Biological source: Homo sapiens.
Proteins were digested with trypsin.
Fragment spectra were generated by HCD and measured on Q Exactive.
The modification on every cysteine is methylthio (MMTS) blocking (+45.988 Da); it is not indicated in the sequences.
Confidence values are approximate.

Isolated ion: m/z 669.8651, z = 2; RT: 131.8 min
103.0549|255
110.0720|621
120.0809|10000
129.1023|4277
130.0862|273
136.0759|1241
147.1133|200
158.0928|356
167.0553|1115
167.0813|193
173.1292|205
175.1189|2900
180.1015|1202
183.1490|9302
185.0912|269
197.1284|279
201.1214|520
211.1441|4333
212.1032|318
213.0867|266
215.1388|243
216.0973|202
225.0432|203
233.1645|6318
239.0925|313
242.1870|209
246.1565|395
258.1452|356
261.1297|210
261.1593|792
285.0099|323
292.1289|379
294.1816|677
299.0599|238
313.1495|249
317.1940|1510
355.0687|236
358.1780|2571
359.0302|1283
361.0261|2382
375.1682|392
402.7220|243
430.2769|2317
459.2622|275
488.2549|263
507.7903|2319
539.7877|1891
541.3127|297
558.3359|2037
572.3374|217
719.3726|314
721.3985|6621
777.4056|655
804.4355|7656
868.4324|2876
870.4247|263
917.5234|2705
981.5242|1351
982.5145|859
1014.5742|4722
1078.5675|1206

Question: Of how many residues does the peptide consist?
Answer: 11 residues in total.

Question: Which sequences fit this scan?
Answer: FLPLM[Oxidation]YQLAAR - 0.99

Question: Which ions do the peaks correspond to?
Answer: 120.08: imm F, 136.08: imm Y, 158.09: y1-NH3+, 175.12: y1+, 183.15: int LP-CO, 211.14: int LP, 233.16: a2+, 246.16: y2+, 261.16: b2+, 292.13: int YQ, 317.19: y3+, 358.18: int PLM[Oxidation], 430.28: y4+, 507.79: y9-CH4SO++, 539.79: y9++, 541.31: y5-NH3+, 558.34: y5+, 721.40: y6+, 804.44: y7-CH4SO+, 868.43: y7+, 917.52: y8-CH4SO+, 981.52: y8+, 1014.57: y9-CH4SO+, 1078.57: y9+

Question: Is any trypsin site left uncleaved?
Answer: Missed cleavages: none.

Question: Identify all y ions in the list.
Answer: y1, y2, y3, y4, y5, y6, y7, y8 and y9.

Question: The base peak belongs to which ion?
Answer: Assignment for m/z 120.0809: imm F, i.e. the immonium ion of phenylalanine.